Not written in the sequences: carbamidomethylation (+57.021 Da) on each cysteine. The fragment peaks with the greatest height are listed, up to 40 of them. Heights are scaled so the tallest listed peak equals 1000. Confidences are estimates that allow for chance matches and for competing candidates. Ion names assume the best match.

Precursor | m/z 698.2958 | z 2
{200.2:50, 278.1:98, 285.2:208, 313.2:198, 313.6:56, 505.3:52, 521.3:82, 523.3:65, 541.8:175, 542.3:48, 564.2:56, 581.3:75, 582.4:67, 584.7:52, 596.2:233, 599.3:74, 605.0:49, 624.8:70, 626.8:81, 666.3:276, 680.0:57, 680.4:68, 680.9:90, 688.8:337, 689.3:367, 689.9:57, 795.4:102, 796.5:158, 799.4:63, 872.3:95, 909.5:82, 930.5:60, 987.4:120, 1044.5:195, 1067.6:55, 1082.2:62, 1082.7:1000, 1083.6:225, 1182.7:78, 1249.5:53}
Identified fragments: {"278.1": "y(2)", "505.3": "y(4)", "596.2": "y(10) 2+", "624.8": "y(11) 2+", "689.3": "precursor-H2O 2+", "799.4": "y(6)", "930.5": "y(7)", "987.4": "y(8)", "1044.5": "y(9)", "1249.5": "b(11)"}
Peptide matches:
  FGFGGMM[Oxidation]M[Oxidation]NIMK	70%
  FGFGGM[Oxidation]M[Oxidation]MNIMK	5%
  FGFGGM[Oxidation]MM[Oxidation]NIMK	5%
  FGFGGMM[Oxidation]MNIM[Oxidation]K	5%
Same sequence; the site is what is uncertain.
From protein: Mitochondrial carrier protein (AB1Y20_003624, A0AB34J5C6) | Position in protein: 87-98 | Protein's organism: Prymnesium parvum | Observed mass: 1394.577 Da

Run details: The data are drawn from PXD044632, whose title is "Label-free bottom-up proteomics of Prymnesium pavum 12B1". The biological source of the sample is Prymnesium parvum. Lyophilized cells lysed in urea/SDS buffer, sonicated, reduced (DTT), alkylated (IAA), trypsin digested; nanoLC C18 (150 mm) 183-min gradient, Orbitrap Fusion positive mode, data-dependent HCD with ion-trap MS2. The digesting enzyme was trypsin. Instrument: Orbitrap Fusion, CID. Fragment m/z values are accurate only to about 0.5.